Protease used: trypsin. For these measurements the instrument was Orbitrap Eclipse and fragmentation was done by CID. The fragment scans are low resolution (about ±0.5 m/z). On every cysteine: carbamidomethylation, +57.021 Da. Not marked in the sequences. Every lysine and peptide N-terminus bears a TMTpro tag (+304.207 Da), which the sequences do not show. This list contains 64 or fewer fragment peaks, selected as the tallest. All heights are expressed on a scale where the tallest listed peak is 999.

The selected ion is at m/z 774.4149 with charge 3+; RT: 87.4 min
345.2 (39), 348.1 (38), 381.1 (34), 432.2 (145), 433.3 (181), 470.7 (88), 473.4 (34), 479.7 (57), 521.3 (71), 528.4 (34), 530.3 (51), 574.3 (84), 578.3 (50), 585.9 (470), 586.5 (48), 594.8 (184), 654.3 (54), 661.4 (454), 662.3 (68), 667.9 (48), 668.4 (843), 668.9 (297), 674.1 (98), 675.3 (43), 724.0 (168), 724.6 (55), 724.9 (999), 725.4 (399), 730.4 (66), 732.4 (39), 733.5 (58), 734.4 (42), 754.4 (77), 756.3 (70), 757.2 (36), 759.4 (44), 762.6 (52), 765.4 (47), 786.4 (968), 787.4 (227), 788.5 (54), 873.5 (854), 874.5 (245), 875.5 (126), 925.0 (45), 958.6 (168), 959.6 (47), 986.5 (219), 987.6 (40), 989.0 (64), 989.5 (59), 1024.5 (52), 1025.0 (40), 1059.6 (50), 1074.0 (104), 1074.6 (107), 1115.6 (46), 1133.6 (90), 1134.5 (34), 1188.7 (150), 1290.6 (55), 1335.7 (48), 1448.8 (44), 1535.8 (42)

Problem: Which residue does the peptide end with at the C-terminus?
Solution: Residue: arginine (R).

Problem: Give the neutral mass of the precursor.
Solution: The expression (m/z − 1.00728) × 3 evaluates to 2320.223 Da.

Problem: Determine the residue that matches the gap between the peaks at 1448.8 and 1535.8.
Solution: Gap of 87.0 observed, consistent with residue mass 87.0 for serine (S).

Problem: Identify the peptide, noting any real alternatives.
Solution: EAGVPTVTEFLSPDTGAAVR (confidence 0.99)

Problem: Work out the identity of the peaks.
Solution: {"y3": 345.2, "y5": 473.4, "y6": 574.3, "b9^2": 594.8, "b4": 661.4, "b4 M+1": 662.3, "b10^2": 668.4, "b11^2": 724.9, "a5": 730.4, "b12-18^2": 759.4, "y8": 786.4, "y8 M+1": 787.4, "y9": 873.5, "b15^2": 925.0, "b7": 958.6, "b7 M+1": 959.6, "y10": 986.5, "y10 M+1": 987.6, "b17^2": 989.0, "b18^2": 1024.5, "b8": 1059.6, "b19^2": 1074.0, "y11-18": 1115.6, "y11": 1133.6, "y11 M+1": 1134.5, "b9": 1188.7, "b10": 1335.7, "b11": 1448.8, "b12": 1535.8}

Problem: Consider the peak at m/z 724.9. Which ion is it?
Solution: It is b11^2 at m/z 724.9: the first 11 residues (EAGVPTVTEFL), charge 2+.

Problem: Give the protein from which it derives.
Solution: Methyltransferase, putative (KY5_0156c, A0A291Q106), residues 140 to 159.